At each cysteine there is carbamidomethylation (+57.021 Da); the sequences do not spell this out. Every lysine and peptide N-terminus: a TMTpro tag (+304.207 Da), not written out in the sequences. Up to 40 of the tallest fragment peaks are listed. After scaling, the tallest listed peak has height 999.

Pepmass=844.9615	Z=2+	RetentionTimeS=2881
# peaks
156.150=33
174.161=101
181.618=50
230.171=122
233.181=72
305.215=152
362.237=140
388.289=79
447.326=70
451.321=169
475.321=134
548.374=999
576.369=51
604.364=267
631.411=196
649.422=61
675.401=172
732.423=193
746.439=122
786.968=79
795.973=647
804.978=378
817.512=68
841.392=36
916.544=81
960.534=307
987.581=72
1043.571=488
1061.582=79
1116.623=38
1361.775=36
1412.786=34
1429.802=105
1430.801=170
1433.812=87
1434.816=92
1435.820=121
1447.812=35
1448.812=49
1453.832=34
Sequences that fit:
1. GLEAGLDT(+79.97)PK, probability 99%
Modified residues: phosphorylation on T8 | Elemental formula: C59[13C]14H124N13[15N]4O25P | Error: +2.5 ppm | Intensity explained: 69% | Bonds covered: 8 of 9 | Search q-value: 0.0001 | Protein: Protein phosphatase 1 regulatory subunit 29 (Elfn2, Q68FM6) | Residues: 486-495 | Species: Mus musculus
Ions assigned:
* 451.321 = y1
* 548.374 = y2
* 362.237 = b1
* 475.321 = b2
* 604.364 = b3
* 675.401 = b4
* 732.423 = b5
* 960.534 = b7
* 631.411 = y3-H3PO4
* 746.439 = y4-H3PO4
* 916.544 = y6-H3PO4
* 987.581 = y7-H3PO4
* 1116.623 = y8-H3PO4
* 1043.571 = b8-H3PO4
* 447.326 = a2
* 576.369 = a3
* 795.973 = p-H3PO4++
* 305.215 = tag ion

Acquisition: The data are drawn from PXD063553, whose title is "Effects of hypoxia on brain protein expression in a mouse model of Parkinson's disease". Source species: Mus musculus. Experimental condition: strain: C57BL/6J; material: substantia nigra; extract: phosphopeptide enrichment (Fe-NTA); method: TMTpro multiplex, Orbitrap LC-MS/MS; mixed conditions: alpha-synuclein monomer or preformed fibril injection, normoxia (21% oxygen) or hypoxia (11% oxygen). The digesting enzyme was trypsin. The fragmentation method was HCD.